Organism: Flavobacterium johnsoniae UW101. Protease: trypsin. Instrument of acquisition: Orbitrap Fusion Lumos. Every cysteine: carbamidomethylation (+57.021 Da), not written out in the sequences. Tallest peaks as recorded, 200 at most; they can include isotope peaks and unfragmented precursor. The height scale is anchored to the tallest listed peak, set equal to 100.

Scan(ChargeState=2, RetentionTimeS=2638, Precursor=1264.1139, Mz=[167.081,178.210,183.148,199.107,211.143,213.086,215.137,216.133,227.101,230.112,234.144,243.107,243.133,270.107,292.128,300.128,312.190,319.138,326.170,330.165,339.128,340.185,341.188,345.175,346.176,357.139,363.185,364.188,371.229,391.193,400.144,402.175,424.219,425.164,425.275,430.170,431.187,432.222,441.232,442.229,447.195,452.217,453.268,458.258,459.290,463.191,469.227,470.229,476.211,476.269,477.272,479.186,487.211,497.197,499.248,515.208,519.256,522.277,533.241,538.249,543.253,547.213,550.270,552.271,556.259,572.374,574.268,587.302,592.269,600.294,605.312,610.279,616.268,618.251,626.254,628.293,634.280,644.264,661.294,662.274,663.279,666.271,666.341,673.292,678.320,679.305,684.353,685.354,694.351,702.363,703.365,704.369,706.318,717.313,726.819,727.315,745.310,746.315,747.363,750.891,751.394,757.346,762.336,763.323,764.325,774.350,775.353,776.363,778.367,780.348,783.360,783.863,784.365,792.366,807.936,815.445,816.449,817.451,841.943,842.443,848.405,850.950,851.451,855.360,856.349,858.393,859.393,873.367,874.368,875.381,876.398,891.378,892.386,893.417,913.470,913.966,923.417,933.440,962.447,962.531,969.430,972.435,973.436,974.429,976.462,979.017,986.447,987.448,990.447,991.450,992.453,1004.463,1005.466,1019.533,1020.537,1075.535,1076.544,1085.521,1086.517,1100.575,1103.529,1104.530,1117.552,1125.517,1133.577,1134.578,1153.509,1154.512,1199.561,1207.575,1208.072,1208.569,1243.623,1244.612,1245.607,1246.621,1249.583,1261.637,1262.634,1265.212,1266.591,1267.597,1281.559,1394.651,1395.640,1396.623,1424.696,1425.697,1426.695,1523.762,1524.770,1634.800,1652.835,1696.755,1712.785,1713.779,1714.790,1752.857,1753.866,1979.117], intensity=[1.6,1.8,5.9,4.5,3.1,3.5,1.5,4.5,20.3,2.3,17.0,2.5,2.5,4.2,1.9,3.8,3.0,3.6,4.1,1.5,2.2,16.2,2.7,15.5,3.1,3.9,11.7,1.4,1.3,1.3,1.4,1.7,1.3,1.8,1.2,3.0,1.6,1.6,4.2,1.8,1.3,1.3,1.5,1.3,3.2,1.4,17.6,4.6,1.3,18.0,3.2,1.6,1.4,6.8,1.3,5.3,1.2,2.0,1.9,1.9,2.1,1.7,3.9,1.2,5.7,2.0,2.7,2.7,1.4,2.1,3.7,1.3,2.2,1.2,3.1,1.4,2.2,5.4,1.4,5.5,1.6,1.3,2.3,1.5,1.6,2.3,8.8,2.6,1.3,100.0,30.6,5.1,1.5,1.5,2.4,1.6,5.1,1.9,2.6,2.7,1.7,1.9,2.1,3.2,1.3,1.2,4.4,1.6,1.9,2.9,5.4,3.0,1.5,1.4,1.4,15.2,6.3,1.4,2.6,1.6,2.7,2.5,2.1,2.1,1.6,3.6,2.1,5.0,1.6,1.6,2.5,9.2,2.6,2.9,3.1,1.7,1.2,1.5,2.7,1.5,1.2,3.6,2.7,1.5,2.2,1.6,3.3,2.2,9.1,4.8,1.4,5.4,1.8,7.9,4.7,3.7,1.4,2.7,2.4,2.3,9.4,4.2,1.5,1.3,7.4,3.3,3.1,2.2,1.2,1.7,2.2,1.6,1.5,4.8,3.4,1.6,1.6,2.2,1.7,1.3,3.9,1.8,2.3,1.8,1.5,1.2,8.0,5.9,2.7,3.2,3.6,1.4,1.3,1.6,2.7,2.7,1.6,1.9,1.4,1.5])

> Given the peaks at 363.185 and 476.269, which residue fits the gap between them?
Between the peaks lies a gap of 113.084, matching leucine or isoleucine (L/I), for which the residue mass is 113.084.

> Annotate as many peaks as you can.
a2 (183.15), int(PE-CO) (199.11), b2 (211.14), int(PN[Deamidated]) (213.09), int(EI-CO) (215.14), y2-H2O (216.13), int(PE) (227.10), int(TQ) (230.11), y2 (234.14), int(QN) (243.11), int(EI) (243.13), int(PN[Deamidated]G) (270.11), int(YQ) (292.13), int(QNG) (300.13), int(NGF) (319.14), b3 (326.17), int(IES) (330.17), int(LPE) (340.19), int(LPE) 13C (341.19), y3-H2O (345.18), y3-H2O 13C (346.18), int(PN[Deamidated]GS) (357.14), y3 (363.19), y3 13C (364.19), int(QVY) (391.19), int(NGFL) (432.22), int(QNGF) (447.20), int(LPEI) (453.27), y4-H2O (458.26), int(YQNG) (463.19), int(PEIE) (469.23), int(PEIE) 13C (470.23), y4 (476.27), y4 13C (477.27), int(PN[Deamidated]GSGT) (515.21), int(QVYQ) (519.26), int(PEIES) (556.26), y5-H2O (587.30), a7 (600.29), y5 (605.31), b7-H2O (610.28), b7 (628.29), y6-H2O (684.35), y6-H2O 13C (685.35), y6 (702.36), y6 13C (703.37), y6 13C2 (704.37), a8 (747.36), b8-H2O (757.35), b8 (775.35), b8 13C (776.36), y7 (815.45), y7 13C (816.45), y7 13C2 (817.45), a9 (848.41), b9-H2O (858.39), b9-H2O 13C (859.39), b9 (876.40), a10 (976.46), b10-H2O (986.45), b10-H2O 13C (987.45), b10 (1004.46), b10 13C (1005.47), y9 (1019.53), y9 13C (1020.54), a11 (1075.54), a11 13C (1076.54), b11-H2O (1085.52), b11-H2O 13C (1086.52), b11 (1103.53), b11 13C (1104.53), y10 (1133.58), y10 13C (1134.58), y22^2 (1207.58), y22^2 13C (1208.07), y22^2 13C2 (1208.57), y11-H2O (1243.62), y11-NH3 (1244.61), y11-NH3 13C (1245.61), y11 (1261.64), y11 13C (1262.63), b12 (1266.59), b12 13C (1267.60), b13 (1394.65), y12 (1424.70), y12 13C (1425.70), y12 13C2 (1426.70), y13 (1523.76), y13 13C (1524.77), y14-NH3 (1634.80), b16 (1712.79), b16 13C (1713.78), b16 13C2 (1714.79), y15 (1752.86), y15 13C (1753.87)

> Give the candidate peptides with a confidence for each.
LPN[Deamidated]GSGTFTQVYQNGFLPEIESK
Reliability: 0.98
Alternative assignments: none

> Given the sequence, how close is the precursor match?
The m/z should be 1264.1212 in theory, so the error is -5.8 ppm.